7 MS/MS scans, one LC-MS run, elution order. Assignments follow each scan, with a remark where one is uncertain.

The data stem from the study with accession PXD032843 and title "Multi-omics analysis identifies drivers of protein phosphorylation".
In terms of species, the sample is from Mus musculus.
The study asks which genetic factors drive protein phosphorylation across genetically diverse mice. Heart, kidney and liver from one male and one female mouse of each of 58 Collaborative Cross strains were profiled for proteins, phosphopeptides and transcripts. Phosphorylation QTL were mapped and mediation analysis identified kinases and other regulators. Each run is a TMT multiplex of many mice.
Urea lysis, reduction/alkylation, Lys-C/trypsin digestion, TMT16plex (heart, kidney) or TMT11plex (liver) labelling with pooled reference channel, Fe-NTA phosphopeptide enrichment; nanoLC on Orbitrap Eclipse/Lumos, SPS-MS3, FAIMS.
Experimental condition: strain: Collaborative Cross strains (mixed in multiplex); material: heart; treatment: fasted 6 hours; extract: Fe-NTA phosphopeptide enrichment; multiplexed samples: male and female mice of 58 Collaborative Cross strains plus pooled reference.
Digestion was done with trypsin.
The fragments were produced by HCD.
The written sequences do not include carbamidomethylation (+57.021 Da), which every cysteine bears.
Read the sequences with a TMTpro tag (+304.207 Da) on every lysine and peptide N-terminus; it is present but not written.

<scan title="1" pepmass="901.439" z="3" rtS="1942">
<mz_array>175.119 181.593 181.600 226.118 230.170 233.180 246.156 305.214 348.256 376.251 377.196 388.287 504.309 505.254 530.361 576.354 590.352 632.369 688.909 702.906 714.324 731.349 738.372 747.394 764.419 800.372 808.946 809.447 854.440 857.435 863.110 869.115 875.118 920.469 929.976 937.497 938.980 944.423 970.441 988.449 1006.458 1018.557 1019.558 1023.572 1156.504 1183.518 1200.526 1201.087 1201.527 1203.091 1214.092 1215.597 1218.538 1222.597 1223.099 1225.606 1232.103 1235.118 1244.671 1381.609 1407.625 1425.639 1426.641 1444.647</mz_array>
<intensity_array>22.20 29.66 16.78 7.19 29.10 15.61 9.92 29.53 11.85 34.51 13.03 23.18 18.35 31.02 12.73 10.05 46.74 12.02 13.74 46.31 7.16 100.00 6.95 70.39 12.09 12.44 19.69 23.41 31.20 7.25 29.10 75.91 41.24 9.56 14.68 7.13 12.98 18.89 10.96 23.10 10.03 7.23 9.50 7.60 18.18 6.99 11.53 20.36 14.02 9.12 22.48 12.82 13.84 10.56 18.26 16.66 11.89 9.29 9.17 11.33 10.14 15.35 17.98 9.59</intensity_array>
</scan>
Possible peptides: {"AQQDKPQPDSTS(ph)PEQMAR": "fairly high"}
Modifications: phosphorylation on S12 | Molecular formula: C97[13C]14H183N28[15N]4O41PS | Monoisotopic mass: 2701.3028 Da | Cleavages seen: 12 of 17 | Neutral mass: 2701.295 Da | Stretches of unproven order: P6-Q7, P8-D9, S10-S12, P13-E14
Explained peaks: y1 = 175.119 | int. PQ = 226.118 | y2 = 246.156 | whole tag = 305.214 | a1 = 348.256 | b1 = 376.251 | y3 = 377.196 | b2 = 504.309 | y4 = 505.254 | int. KP = 530.361 | b5 2+ = 590.352 | b3 = 632.369 | b7 2+ = 702.906 | y6-NH3 = 714.324 | y6 = 731.349 | b4 = 747.394 | y7-H3PO4 = 800.372 | b9 2+ = 808.946 | b9 2+ isotope = 809.447 | b12-H3PO4 2+ = 937.497 | y9-H3PO4 = 988.449 | y11-H3PO4 = 1200.526 | y11-H3PO4 isotope = 1201.527 | y13-H3PO4 = 1425.639 | y13-H3PO4 isotope = 1426.641

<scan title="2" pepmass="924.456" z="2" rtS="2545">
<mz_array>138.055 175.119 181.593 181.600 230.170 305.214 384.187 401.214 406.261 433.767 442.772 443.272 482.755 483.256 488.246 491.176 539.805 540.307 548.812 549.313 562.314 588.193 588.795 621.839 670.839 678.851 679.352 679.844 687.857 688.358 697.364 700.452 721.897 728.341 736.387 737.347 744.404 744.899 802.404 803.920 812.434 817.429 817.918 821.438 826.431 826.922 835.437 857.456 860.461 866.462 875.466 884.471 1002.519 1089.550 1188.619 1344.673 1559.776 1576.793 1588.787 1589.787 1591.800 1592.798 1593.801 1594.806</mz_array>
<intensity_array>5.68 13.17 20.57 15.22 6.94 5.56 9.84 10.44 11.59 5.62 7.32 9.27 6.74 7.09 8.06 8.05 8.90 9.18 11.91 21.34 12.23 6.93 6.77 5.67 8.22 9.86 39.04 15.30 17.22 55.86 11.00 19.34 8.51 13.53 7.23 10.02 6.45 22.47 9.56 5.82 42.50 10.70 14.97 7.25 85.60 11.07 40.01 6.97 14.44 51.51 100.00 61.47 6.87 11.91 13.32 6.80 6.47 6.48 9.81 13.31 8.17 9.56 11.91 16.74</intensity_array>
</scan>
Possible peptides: {"TSS(ph)VSSISQVSPER": "medium", "TS(ph)SVSSISQVSPER": "very low"}
Same sequence; the site is what is uncertain.
Neutral mass: 1846.897 Da
Explained peaks for the first candidate: y1 = 175.119 | whole tag = 305.214 | y3-NH3 = 384.187 | y3 = 401.214 | b1 = 406.261 | y4 = 488.246 | b3-H3PO4 = 562.314 | y6-H2O = 697.364 | y7 = 802.404 | precursor-H3PO4 2+ = 875.466 | y9 = 1002.519 | y10 = 1089.550 | y11 = 1188.619 | y13-H3PO4 = 1344.673

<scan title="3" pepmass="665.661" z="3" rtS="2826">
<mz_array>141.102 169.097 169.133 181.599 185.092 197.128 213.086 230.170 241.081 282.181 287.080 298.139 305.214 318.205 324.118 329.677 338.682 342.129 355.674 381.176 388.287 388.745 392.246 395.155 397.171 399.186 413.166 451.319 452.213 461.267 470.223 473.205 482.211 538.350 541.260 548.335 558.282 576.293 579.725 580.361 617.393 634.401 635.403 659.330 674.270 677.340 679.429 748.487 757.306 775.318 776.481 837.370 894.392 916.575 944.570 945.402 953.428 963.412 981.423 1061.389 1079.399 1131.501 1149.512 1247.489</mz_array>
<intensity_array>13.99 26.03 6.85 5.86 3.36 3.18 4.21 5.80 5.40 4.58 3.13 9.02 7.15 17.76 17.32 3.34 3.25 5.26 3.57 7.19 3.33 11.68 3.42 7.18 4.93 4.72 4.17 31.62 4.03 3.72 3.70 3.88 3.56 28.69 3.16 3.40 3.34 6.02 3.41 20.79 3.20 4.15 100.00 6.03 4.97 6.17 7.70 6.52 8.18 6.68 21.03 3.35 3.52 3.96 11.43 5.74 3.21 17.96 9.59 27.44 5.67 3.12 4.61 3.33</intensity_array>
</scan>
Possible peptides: {"SS(ph)DTCGSPALPSK": "fairly high"}
Modifications: phosphorylation on S2 | Molecular formula: C68[13C]14H138N17[15N]4O31PS | Monoisotopic mass: 1993.9677 Da | Cleavages seen: 8 of 12 | Neutral mass: 1993.961 Da | Stretches of unproven order: S2-D3, C5-S7, P8-A9
Explained peaks: int. PA-CO = 141.102 | int. PA = 169.097 | int. SP = 185.092 | int. PAL = 282.181 | whole tag = 305.214 | y3 2+ = 318.205 | b1 = 392.246 | y1 = 451.319 | b2-H3PO4 = 461.267 | y2 = 538.350 | b3-H3PO4 = 576.293 | y3-H2O = 617.393 | y3 = 635.403 | b3 = 674.270 | b4-H3PO4 = 677.340 | y4 = 748.487 | b4-H2O = 757.306 | b4 = 775.318 | b5-H3PO4 = 837.370 | b6-H3PO4 = 894.392 | y6 = 916.575 | b7-H3PO4 = 981.423 | b7-H2O = 1061.389 | b7 = 1079.399 | b9-H3PO4 = 1149.512 | b9 = 1247.489

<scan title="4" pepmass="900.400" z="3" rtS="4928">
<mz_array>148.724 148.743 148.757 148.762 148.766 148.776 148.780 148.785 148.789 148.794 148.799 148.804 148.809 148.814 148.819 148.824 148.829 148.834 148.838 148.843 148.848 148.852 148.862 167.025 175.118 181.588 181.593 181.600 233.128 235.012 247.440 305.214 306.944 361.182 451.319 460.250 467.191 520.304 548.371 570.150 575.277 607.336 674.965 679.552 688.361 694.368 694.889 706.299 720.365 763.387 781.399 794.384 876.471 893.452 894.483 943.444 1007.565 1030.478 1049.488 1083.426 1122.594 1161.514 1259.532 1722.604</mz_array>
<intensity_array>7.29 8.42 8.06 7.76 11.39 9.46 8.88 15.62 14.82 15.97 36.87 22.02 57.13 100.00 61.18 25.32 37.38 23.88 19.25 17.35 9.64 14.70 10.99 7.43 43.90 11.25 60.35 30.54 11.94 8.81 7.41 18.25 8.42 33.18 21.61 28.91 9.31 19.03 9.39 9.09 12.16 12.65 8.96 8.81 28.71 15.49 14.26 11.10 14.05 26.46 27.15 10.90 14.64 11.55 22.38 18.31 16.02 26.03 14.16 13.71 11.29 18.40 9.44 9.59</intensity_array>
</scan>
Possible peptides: {"SQSSSLLDM(ox)GNMSAS(ph)DLDVADR": "fairly high"}
Modifications: oxidation on M9 and phosphorylation on S15 | Molecular formula: C98[13C]7H177N28[15N]2O46PS2 | Monoisotopic mass: 2698.1788 Da | Cleavages seen: 12 of 21 | Neutral mass: 2698.178 Da | Stretches of unproven order: S1-Q2, M9-D16, A20-D21
Explained peaks: y1 = 175.118 | whole tag = 305.214 | y3 = 361.182 | y4 = 460.250 | b2 = 520.304 | y5 = 575.277 | b3 = 607.336 | y6 = 688.361 | b4 = 694.368 | b5-H2O = 763.387 | b5 = 781.399 | b6-H2O = 876.471 | b6 = 894.483 | y9-H3PO4 = 943.444 | b7 = 1007.565 | y10-H3PO4 = 1030.478 | b8 = 1122.594 | y11-H3PO4 = 1161.514

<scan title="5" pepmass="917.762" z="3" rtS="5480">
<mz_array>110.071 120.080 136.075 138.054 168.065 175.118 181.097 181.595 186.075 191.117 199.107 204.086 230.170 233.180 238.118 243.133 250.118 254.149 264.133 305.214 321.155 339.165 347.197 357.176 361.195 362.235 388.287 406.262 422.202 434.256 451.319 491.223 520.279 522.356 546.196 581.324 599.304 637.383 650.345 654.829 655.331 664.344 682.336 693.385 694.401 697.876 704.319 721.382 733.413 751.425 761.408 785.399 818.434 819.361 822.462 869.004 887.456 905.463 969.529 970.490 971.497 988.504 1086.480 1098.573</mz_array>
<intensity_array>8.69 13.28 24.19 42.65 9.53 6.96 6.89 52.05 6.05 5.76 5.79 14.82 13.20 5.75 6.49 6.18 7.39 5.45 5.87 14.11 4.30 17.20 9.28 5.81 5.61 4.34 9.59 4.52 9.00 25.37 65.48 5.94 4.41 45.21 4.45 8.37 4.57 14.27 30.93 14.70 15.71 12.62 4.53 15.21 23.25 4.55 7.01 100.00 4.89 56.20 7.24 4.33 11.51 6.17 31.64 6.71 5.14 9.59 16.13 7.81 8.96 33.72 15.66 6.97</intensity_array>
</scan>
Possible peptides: {"EFS(ph)APST(ph)PTGTLEFAGGDAK": "fairly high", "EFS(ph)APS(ph)TPTGTLEFAGGDAK": "very low", "EFS(ph)APSTPT(ph)GTLEFAGGDAK": "very low"}
Same sequence; the site is what is uncertain.
Modifications: phosphorylation on S3 and phosphorylation on T7 | Molecular formula: C103[13C]14H183N23[15N]4O44P2 | Monoisotopic mass: 2750.2739 Da | Cleavages seen: 11 of 19 | Neutral mass: 2750.264 Da | Stretches of unproven order: S3-A4, P5-L12
Explained peaks for the first candidate: Imm-F = 120.080 | int. PT-H2O = 181.097 | int. PT = 199.107 | int. LE = 243.133 | whole tag = 305.214 | int. PTGT = 357.176 | a1 = 406.262 | b1 = 434.256 | y1 = 451.319 | y2 = 522.356 | b2 = 581.324 | int. PTGTLE = 599.304 | y3 = 637.383 | b3-H3PO4 = 650.345 | y4 = 694.401 | b4-H3PO4 = 721.382 | y5-H2O = 733.413 | y5 = 751.425 | b5-H3PO4 = 818.434 | b4 = 819.361 | y6 = 822.462 | b6-H3PO4 = 905.463 | y7 = 969.529 | b7-H3PO4 = 1086.480 | y8 = 1098.573

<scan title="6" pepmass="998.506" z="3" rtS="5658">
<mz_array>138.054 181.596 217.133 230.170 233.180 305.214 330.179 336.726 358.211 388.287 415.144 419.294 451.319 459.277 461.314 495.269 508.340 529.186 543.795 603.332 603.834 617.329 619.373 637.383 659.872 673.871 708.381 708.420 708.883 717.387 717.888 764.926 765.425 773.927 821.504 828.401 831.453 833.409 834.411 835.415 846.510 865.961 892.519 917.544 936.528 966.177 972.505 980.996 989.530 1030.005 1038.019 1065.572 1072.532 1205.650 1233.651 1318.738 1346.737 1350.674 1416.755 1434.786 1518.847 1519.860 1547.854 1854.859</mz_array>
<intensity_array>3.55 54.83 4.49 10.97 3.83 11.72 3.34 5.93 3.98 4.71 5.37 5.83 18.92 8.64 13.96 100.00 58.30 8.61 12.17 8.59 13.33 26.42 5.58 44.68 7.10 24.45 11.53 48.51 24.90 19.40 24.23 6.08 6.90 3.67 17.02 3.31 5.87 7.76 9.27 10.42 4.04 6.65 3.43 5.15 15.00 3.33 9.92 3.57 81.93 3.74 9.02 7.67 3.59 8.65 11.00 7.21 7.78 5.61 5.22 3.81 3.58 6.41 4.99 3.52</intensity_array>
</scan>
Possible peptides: {"RPAASSDPFLS(ph)LNSTEDLAEGK": "low", "RPAASSDPFLSLNS(ph)TEDLAEGK": "very low", "RPAASSDPFLSLNST(ph)EDLAEGK": "very low"}
Same sequence; the site is what is uncertain.
Neutral mass: 2992.496 Da
Explained peaks for the first candidate: whole tag = 305.214 | int. PFL = 358.211 | y1 = 451.319 | b1 = 461.314 | b7 2+ = 495.269 | y2 = 508.340 | b8 2+ = 543.795 | b9 2+ = 617.329 | y3-H2O = 619.373 | y3 = 637.383 | b10 2+ = 673.871 | b11-H3PO4 2+ = 708.381 | y4 = 708.420 | b12-H3PO4 2+ = 764.926 | b12-H3PO4 2+ isotope = 765.425 | y5 = 821.504 | y6 = 936.528 | b7-NH3 = 972.505 | b7 = 989.530 | b17-H3PO4 2+ = 1038.019 | y7 = 1065.572 | a9 = 1205.650 | b9 = 1233.651 | a10 = 1318.738 | b10 = 1346.737 | y10-NH3 = 1350.674

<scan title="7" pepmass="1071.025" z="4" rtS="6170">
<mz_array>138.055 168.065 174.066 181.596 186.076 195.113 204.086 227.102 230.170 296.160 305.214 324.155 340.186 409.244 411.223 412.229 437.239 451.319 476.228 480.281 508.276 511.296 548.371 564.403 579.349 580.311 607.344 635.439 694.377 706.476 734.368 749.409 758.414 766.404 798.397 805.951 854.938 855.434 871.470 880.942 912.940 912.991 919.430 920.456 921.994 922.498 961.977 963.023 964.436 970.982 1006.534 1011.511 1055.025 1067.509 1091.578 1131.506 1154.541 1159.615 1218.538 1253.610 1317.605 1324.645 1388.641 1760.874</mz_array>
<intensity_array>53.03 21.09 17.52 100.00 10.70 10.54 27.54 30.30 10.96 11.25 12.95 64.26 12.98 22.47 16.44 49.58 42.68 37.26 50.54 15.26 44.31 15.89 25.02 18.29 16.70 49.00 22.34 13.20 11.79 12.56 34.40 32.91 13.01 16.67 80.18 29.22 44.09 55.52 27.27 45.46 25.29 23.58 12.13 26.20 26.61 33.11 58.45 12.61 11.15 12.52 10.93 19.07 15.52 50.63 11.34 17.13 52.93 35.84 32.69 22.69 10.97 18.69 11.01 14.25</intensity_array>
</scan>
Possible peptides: {"GAFADRPAS(ph)PIQIMTVSTSAAPPEIAVSPDSQEVPM(ox)GR": "fairly high"}
Modifications: phosphorylation on S9 and oxidation on M36 | Molecular formula: C175[13C]7H296N47[15N]2O63PS2 | Monoisotopic mass: 4280.0819 Da | Cleavages seen: 14 of 37 | Neutral mass: 4280.071 Da | Stretches of unproven order: G1-D5, P7-I11, V16-A21, P22-I25, P29-D30, S31-V34, P35-R38
Explained peaks: whole tag = 305.214 | int. PPE = 324.155 | int. PEI = 340.186 | int. PEIA = 411.223 | y4-CH4SO = 412.229 | int. PPEI = 437.239 | y4 = 476.228 | int. PPEIA = 508.276 | y5-CH4SO = 511.296 | b9-H3PO4 2+ = 580.311 | int. PPEIAV = 607.344 | b11 2+ = 734.368 | b12-H3PO4 2+ = 749.409 | b5 = 766.404 | b12 2+ = 798.397 | b13-H3PO4 2+ = 805.951 | b13 2+ = 854.938 | y8-CH4SO = 855.434 | b14-H3PO4 2+ = 871.470 | y17-CH4SO 2+ = 880.942 | y17 2+ = 912.940 | y8 = 919.430 | b14 2+ = 920.456 | b15-H3PO4 2+ = 921.994 | b6 = 922.498 | b15-H2O 2+ = 961.977 | b15 2+ = 970.982 | b16-H2O 2+ = 1011.511 | b17-H2O 2+ = 1055.025 | y10-CH4SO = 1067.509 | y10 = 1131.506 | y11-CH4SO = 1154.541 | b9-H3PO4 = 1159.615 | y11 = 1218.538 | y12-CH4SO = 1253.610 | y12 = 1317.605 | y13-CH4SO = 1324.645 | y13 = 1388.641 | y17-CH4SO = 1760.874